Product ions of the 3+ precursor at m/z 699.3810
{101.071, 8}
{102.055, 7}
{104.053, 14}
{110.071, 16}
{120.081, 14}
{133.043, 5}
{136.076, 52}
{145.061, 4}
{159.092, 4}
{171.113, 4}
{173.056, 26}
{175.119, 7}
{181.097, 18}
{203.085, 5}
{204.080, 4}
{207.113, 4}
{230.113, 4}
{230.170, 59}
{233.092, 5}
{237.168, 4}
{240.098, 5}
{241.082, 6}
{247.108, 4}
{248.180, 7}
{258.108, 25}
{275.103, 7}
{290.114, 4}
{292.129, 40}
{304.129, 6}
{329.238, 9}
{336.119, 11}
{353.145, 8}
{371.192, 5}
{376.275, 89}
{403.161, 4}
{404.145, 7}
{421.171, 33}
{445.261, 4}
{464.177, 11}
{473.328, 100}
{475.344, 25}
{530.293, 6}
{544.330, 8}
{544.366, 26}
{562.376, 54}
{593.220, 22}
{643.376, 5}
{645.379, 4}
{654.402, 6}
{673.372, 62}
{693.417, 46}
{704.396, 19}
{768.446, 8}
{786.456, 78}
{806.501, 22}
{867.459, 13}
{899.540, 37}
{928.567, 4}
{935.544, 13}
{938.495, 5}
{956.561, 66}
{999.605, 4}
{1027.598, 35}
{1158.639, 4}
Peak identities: [(102.055, "imm. E"), (104.053, "imm. M"), (133.043, "imm. C(cam)"), (136.076, "imm. Y"), (145.061, "int(GS)"), (171.113, "int(LG)"), (203.085, "int(AM)"), (230.170, "whole tag"), (237.168, "y2++"), (376.275, "y1"), (445.261, "b3"), (473.328, "y2"), (544.330, "b4"), (544.366, "y3"), (645.379, "a5"), (673.372, "b5"), (704.396, "y4"), (768.446, "b6-H2O"), (786.456, "b6"), (867.459, "y5"), (899.540, "b7"), (928.567, "a8"), (938.495, "y6"), (956.561, "b8"), (999.605, "a9"), (1027.598, "b9"), (1158.639, "b10")]
Matches: {"[+229.1629]-AGSVELLGAMAYC[+57.0215]APK[+229.1629]": "almost certain"}
Formula: C87[13C]8H156N20[15N]2O26S2; Monoisotopic mass: 2095.1212 Da; Error: +0.0 ppm; Cleavages seen: 13 of 15; Source protein: Stalled ribosome sensor GCN1 (GCN1, Q92616); Protein's organism: Homo sapiens; Precursor neutral mass: 2095.121 Da

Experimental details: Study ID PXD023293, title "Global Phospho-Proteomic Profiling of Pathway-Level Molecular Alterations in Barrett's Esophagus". In terms of species, the sample is from Homo sapiens. Sample conditions: material: esophageal biopsy; multiplexed: Barrett's esophagus, paired adjacent normal and non-Barrett's control biopsies. The digesting enzyme was trypsin. The instrument in this experiment was Q Exactive HF-X. Fragment m/z values are singly charged equivalents where a charge could be assigned, and as recorded otherwise.